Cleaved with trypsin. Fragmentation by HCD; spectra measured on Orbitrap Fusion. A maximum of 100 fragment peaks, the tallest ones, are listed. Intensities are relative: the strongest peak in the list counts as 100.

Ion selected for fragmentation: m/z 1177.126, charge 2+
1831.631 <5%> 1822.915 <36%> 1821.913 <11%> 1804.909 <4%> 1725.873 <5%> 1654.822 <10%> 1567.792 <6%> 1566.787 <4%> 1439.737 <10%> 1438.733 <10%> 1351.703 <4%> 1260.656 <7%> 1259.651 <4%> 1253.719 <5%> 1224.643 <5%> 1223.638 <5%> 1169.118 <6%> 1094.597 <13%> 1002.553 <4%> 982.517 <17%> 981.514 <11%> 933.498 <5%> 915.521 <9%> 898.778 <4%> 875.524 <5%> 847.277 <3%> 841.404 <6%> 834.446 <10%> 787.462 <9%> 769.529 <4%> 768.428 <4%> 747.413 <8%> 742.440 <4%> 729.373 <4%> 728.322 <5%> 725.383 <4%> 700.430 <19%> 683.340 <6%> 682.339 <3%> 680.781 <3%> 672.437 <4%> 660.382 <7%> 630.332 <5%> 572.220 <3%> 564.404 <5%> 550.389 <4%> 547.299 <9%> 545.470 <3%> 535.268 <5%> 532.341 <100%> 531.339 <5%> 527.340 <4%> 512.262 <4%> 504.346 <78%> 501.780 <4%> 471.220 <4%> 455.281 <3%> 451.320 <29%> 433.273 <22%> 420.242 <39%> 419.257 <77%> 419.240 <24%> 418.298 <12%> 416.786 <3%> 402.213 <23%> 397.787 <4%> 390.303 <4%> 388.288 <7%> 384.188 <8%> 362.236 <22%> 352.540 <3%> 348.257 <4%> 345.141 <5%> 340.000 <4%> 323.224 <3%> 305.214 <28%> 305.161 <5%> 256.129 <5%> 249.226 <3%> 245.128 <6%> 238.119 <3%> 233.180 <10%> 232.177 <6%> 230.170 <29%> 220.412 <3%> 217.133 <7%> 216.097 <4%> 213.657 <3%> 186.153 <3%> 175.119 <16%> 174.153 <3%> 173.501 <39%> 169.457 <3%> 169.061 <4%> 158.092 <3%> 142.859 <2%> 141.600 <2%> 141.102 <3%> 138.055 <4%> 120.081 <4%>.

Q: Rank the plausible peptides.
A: [TMTpro]-GGLPASQSQEIFSSLQPFR, probability 0.99

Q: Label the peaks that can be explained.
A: 120.081 -> Imm-F; 158.092 -> y1-NH3; 175.119 -> y1; 216.097 -> internal SQ; 217.133 -> internal PF-CO; 238.119 -> internal PAS-H2O; 245.128 -> internal PF; 256.129 -> internal PAS; 305.161 -> y2-NH3; 305.214 -> tag ion; 345.141 -> internal SQE; 362.236 -> b1; 384.188 -> internal PASQ; 402.213 -> y3-NH3; 419.240 -> y3; 419.257 -> b2; 471.220 -> internal PASQS; 504.346 -> a3; 532.341 -> b3; 547.299 -> y4; 660.382 -> y5; 672.437 -> a5; 700.430 -> b5; 747.413 -> y6; 787.462 -> b6; 834.446 -> y7; 915.521 -> b7; 981.514 -> y8; 1002.553 -> b8; 1094.597 -> y9; 1223.638 -> y10; 1224.643 -> y10 iso1; 1259.651 -> b10; 1351.703 -> y11; 1438.733 -> y12; 1439.737 -> y12 iso1; 1566.787 -> y13; 1567.792 -> y13 iso1; 1821.913 -> y16

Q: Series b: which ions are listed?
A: b1, b2, b3, b5, b6, b7, b8 and b10.

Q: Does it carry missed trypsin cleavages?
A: Zero missed sites.

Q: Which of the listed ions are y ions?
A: y1, y3, y4, y5, y6, y7, y8, y9, y10, y11, y12, y13 and y16.

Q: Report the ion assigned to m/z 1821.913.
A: The m/z 1821.913 peak is y16, meaning the last 16 residues (PASQSQEIFSSLQPFR), charge 1+.